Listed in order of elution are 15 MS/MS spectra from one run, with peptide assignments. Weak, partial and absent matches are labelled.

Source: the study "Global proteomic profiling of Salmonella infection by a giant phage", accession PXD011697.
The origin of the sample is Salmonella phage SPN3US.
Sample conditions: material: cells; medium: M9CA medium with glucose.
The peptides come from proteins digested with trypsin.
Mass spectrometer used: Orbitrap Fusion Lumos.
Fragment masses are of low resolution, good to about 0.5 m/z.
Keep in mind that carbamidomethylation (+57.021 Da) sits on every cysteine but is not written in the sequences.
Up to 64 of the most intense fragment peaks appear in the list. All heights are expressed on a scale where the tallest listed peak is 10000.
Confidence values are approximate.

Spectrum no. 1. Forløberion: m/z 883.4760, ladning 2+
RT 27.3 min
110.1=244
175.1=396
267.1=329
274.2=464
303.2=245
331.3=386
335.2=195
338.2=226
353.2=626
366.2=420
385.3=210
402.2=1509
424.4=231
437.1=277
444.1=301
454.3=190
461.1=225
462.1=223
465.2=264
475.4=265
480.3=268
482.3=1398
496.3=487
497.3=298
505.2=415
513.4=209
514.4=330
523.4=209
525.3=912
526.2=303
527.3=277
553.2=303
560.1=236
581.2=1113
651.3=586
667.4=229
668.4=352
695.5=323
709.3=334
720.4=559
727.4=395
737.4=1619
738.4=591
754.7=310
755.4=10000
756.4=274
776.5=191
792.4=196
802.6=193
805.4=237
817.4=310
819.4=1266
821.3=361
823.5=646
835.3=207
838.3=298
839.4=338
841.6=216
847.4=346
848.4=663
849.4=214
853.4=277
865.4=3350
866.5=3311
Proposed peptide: no confident match
Observed mass: 1764.937 Da

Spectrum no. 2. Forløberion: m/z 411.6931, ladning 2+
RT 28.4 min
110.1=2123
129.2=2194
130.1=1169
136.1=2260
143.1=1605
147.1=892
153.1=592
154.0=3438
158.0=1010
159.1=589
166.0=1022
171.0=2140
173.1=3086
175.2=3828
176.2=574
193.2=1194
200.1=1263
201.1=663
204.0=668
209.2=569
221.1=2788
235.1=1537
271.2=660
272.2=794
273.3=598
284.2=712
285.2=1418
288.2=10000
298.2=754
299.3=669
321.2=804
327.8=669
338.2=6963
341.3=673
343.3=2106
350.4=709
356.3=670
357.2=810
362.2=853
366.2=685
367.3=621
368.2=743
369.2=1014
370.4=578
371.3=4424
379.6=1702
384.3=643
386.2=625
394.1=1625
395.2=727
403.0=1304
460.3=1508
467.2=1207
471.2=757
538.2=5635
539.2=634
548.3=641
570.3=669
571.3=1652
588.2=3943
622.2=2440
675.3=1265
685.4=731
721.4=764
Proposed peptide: SM[Oxidation]QGDIR (0.99)
Molecular formula: C31H55N11O13S
Explained intensity: 25%
Bonds covered: 5 of 6
Observed mass: 821.372 Da
Fragment annotation: 175.2 [y1], 288.2 [y2], 460.3 [y4], 588.2 [y5], 368.2 [y6^2], 235.1 [b2], 271.2 [y2-NH3], 386.2 [y3-NH3], 570.3 [y5-H2O], 571.3 [y5-NH3]

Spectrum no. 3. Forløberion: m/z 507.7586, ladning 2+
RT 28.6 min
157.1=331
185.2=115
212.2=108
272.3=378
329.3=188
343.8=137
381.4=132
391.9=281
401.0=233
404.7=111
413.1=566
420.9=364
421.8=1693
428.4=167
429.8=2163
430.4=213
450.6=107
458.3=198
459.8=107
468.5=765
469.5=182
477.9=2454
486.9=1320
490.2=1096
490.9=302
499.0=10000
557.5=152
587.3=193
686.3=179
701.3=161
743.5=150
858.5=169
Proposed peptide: GDREERPR (0.95)
Molecular formula: C39H67N17O15
Explained intensity: 55%
Bonds covered: 5 of 7
Observed mass: 1013.503 Da
Fragment annotation: 272.3 [y2], 428.4 [y3], 421.8 [y6^2], 458.3 [b4], 743.5 [b6], 420.9 [b7^2], 157.1 [y1-H2O], 430.4 [a4], 499.0 [prec-H2O^2]

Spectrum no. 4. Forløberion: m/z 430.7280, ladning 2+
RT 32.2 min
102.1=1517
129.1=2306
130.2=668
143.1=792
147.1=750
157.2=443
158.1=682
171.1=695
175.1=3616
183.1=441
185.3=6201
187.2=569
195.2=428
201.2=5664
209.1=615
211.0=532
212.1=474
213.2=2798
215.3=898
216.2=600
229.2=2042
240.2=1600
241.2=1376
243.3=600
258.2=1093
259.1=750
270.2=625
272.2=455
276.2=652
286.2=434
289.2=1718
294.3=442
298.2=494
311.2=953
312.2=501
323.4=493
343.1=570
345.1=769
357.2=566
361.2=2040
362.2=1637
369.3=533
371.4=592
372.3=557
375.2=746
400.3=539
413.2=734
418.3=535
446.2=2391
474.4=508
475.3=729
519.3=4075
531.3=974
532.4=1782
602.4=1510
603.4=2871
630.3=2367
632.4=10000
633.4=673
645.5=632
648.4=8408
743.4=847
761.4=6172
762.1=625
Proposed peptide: VEGEAVTR (0.98)
Molecular formula: C35H61N11O14
Explained intensity: 36%
Bonds covered: 7 of 7
Observed mass: 859.441 Da
Fragment annotation: 175.1 [y1], 276.2 [y2], 375.2 [y3], 446.2 [y4], 632.4 [y6], 761.4 [y7], 229.2 [b2], 286.2 [b3], 158.1 [y1-NH3], 743.4 [y7-H2O], 211.0 [b2-H2O], 201.2 [a2], 258.2 [a3 or y2-H2O], 633.4 [y6+i]

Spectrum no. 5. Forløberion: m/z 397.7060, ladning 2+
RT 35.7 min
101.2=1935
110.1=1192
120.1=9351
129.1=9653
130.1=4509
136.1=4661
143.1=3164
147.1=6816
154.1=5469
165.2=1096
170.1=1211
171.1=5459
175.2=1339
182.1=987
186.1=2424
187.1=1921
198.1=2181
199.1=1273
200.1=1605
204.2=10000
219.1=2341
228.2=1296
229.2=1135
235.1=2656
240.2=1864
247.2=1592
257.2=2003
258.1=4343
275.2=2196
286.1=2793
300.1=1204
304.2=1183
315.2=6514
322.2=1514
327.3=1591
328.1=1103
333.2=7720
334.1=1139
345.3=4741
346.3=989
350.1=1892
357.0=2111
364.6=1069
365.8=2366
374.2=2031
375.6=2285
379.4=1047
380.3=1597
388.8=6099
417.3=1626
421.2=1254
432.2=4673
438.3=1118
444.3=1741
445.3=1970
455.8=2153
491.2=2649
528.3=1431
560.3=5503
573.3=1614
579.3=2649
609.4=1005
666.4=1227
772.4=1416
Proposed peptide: QSFVEGK (0.99)
Molecular formula: C35H55N9O12
Explained intensity: 37%
Bonds covered: 6 of 6
Observed mass: 793.397 Da
Fragment annotation: 147.1 [y1], 204.2 [y2], 333.2 [y3], 432.2 [y4], 579.3 [y5], 666.4 [y6], 129.1 [y1-H2O], 186.1 [y2-H2O], 198.1 [b2-H2O], 444.3 [b4-H2O], 573.3 [b5-H2O], 388.8 [prec-H2O^2], 120.1 [Imm-F]

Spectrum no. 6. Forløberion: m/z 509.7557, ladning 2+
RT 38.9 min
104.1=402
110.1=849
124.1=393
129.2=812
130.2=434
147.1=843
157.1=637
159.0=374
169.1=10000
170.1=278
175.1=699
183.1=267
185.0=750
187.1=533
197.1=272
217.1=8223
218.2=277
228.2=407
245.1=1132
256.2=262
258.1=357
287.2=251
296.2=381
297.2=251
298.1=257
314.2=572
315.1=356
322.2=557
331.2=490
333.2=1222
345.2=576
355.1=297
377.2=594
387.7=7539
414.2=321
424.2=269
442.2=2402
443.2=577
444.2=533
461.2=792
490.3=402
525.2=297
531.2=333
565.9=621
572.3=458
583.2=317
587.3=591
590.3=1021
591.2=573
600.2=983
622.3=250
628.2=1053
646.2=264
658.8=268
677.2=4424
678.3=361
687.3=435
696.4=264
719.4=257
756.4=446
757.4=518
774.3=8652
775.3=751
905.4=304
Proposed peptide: LMPSEQWK (0.99)
Molecular formula: C46H71N11O13S
Explained intensity: 55%
Bonds covered: 7 of 7
Observed mass: 1017.497 Da
Fragment annotation: 147.1 [y1], 333.2 [y2], 461.2 [y3], 590.3 [y4], 677.2 [y5], 774.3 [y6], 387.7 [y6^2], 905.4 [y7], 245.1 [b2], 129.2 [y1-H2O], 572.3 [y4-H2O], 756.4 [y6-H2O], 757.4 [y6-NH3], 217.1 [a2], 314.2 [a3], 104.1 [Imm-M], 159.0 [Imm-W], 678.3 [y5+i], 775.3 [y6+i]

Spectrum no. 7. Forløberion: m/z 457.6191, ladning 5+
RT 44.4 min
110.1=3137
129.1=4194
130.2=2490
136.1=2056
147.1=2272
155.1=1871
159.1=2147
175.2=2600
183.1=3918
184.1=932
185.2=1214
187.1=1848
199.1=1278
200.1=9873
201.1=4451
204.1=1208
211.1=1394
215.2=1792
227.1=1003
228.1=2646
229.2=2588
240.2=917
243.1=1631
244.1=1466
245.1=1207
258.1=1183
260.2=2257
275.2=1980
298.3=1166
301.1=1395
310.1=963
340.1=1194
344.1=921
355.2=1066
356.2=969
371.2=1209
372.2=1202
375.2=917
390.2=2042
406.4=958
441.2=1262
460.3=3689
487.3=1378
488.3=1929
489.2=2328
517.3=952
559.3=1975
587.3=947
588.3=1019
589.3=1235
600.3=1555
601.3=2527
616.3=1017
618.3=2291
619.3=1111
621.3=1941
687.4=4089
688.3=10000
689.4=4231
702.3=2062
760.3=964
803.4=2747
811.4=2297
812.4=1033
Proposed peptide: no peptide assigned
Observed mass: 2283.059 Da

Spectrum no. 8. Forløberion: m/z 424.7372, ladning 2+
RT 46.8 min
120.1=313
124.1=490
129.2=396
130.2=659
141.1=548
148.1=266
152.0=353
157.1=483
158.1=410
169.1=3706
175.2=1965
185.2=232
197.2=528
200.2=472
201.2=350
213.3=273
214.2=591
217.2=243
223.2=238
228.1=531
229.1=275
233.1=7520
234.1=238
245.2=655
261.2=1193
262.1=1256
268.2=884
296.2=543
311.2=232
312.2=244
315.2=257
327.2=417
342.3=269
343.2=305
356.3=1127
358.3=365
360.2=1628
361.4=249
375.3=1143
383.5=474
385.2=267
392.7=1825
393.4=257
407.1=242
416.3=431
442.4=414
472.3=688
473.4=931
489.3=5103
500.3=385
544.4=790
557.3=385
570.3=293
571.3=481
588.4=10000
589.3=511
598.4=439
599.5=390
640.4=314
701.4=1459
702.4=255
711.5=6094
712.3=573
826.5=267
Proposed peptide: M[Oxidation]IVNLSR (0.99)
Molecular formula: C35H65N11O11S
Explained intensity: 53%
Bonds covered: 6 of 6
Observed mass: 847.460 Da
Fragment annotation: 175.2 [y1], 262.1 [y2], 375.3 [y3], 489.3 [y4], 588.4 [y5], 701.4 [y6], 261.2 [b2], 360.2 [b3], 157.1 [y1-H2O], 358.3 [y3-NH3], 472.3 [y4-NH3], 571.3 [y5-NH3], 120.1 [a1], 233.1 [a2], 361.4 [b3+i], 589.3 [y5+i], 702.4 [y6+i]

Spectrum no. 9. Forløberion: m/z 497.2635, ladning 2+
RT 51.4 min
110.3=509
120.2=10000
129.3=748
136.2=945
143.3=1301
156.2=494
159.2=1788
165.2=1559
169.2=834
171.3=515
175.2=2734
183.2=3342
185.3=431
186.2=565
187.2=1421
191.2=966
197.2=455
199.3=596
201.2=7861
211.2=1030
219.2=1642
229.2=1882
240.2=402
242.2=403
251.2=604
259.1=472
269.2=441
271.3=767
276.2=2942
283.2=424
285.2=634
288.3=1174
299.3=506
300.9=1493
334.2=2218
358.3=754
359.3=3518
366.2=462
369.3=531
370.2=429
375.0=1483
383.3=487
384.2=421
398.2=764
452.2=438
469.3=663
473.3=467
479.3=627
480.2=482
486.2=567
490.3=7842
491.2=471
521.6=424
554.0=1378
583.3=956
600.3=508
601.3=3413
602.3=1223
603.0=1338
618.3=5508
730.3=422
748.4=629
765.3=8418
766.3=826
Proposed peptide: EVFQMALR (0.99)
Molecular formula: C44H72N12O12S
Explained intensity: 60%
Bonds covered: 6 of 7
Observed mass: 992.512 Da
Fragment annotation: 175.2 [y1], 288.3 [y2], 359.3 [y3], 490.3 [y4], 618.3 [y5], 765.3 [y6], 383.3 [y6^2], 229.2 [b2], 271.3 [y2-NH3], 473.3 [y4-NH3], 600.3 [y5-H2O], 601.3 [y5-NH3], 748.4 [y6-NH3], 211.2 [b2-H2O], 358.3 [b3-H2O], 486.2 [b4-H2O], 201.2 [a2], 120.2 [Imm-F], 491.2 [y4+i], 602.3 [y5-NH3+i], 766.3 [y6+i]

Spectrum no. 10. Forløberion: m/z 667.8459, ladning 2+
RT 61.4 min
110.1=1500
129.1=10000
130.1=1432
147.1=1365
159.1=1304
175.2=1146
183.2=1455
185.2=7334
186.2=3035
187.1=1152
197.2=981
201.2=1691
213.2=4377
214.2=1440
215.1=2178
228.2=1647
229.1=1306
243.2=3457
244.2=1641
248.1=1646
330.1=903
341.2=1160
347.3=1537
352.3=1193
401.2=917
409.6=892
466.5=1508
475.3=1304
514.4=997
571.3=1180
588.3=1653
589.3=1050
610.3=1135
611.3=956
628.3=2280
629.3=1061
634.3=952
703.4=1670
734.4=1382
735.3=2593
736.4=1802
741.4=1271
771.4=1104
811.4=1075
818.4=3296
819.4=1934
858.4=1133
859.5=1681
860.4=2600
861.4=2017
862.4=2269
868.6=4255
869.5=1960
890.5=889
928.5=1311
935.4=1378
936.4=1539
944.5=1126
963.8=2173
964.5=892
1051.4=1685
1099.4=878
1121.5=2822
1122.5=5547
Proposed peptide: no reliable match
Observed mass: 1333.677 Da

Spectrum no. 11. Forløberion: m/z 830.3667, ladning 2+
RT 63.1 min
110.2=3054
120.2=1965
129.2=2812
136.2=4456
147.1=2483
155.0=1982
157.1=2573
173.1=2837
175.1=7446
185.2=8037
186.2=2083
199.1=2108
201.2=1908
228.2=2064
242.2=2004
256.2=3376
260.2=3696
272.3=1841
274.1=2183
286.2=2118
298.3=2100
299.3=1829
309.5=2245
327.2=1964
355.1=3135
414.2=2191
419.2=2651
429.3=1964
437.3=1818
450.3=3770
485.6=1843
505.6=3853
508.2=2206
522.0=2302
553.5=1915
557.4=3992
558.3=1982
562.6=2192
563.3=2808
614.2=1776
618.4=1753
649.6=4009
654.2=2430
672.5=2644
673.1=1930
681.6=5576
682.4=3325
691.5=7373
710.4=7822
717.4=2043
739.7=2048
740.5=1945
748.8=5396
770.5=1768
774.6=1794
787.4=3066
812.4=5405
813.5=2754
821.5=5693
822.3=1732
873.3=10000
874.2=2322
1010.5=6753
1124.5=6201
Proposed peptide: no reliable match
Observed mass: 1658.719 Da

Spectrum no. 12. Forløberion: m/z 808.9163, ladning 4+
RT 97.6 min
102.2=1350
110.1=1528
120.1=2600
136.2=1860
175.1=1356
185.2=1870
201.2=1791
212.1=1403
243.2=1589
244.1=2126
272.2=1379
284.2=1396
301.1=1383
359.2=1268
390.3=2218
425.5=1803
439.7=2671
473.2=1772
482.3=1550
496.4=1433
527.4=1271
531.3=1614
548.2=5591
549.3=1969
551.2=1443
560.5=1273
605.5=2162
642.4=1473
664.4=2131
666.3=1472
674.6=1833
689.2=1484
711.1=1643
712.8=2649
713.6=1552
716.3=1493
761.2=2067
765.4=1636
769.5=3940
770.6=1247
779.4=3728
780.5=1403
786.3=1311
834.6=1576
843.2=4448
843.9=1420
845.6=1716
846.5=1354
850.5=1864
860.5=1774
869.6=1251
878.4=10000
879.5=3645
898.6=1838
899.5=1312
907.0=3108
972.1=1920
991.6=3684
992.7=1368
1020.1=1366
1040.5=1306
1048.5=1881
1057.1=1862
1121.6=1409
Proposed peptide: not identified
Observed mass: 3231.636 Da

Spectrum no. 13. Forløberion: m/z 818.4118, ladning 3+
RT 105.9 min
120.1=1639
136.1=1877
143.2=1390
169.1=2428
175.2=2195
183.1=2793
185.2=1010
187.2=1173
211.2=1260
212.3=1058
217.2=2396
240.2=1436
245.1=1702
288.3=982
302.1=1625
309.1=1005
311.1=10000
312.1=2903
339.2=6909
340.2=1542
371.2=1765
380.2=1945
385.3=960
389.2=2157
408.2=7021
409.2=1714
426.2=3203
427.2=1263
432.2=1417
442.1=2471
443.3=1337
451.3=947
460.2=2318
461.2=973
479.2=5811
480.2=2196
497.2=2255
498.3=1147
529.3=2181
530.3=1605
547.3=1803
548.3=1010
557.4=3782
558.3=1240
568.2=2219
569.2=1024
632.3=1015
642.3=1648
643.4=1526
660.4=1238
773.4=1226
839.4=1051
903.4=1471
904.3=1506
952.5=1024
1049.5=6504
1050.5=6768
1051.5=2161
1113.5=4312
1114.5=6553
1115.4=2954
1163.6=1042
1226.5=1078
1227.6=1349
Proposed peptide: unknown
Observed mass: 2452.214 Da

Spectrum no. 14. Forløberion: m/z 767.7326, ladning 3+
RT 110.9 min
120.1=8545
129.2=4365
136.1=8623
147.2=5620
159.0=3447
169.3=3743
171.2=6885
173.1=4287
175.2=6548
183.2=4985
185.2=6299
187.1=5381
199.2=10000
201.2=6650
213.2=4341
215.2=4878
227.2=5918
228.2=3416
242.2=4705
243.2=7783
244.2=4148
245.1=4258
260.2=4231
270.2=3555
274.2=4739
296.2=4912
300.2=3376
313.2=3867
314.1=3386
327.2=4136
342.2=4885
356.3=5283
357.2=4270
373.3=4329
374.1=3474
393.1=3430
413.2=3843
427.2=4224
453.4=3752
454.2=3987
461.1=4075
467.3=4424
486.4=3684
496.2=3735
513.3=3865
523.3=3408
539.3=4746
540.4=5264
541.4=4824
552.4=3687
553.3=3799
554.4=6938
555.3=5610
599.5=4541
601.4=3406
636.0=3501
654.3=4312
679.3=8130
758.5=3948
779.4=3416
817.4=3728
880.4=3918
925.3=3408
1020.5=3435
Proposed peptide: no confident match
Observed mass: 2300.176 Da

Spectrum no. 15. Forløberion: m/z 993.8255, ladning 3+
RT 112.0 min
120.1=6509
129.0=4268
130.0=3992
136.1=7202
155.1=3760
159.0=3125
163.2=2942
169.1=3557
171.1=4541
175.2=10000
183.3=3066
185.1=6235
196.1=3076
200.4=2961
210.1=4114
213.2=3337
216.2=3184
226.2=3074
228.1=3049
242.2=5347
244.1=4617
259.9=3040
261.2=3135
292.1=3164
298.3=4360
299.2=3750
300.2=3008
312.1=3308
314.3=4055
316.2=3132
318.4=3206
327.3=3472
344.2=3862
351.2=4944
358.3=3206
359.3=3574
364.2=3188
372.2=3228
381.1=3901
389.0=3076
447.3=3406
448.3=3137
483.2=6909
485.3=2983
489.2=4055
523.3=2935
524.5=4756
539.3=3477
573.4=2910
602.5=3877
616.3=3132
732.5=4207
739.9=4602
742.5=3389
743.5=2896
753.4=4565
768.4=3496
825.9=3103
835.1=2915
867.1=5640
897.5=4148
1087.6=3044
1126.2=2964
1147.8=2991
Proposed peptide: no peptide assigned
Observed mass: 2978.455 Da